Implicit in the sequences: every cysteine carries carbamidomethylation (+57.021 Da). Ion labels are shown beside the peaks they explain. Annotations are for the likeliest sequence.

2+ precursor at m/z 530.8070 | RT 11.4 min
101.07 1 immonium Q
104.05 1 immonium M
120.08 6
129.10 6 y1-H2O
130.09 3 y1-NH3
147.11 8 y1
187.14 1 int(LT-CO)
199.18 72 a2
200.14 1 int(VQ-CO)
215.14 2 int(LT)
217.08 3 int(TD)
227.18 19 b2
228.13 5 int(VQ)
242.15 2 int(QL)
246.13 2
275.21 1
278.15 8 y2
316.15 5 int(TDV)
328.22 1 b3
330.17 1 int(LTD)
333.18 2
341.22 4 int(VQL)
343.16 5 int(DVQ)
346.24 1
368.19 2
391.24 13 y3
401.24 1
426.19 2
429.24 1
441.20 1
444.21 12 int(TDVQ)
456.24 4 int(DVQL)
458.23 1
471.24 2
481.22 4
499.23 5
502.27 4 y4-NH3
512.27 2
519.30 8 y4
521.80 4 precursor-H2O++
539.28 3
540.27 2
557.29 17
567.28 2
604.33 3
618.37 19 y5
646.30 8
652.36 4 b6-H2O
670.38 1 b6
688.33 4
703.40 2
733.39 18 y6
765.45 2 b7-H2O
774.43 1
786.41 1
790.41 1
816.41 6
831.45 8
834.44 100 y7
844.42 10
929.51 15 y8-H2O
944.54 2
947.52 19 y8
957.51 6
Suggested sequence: LLTDVQLMK (0.99)
Chemical formula: C47H85N11O14S
Explained intensity: 77%
Bond coverage: 8 of 8
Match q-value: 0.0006
Precursor neutral mass: 1059.599 Da

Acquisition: The proteins had been digested by trypsin. Spectra were acquired on Orbitrap Fusion Lumos.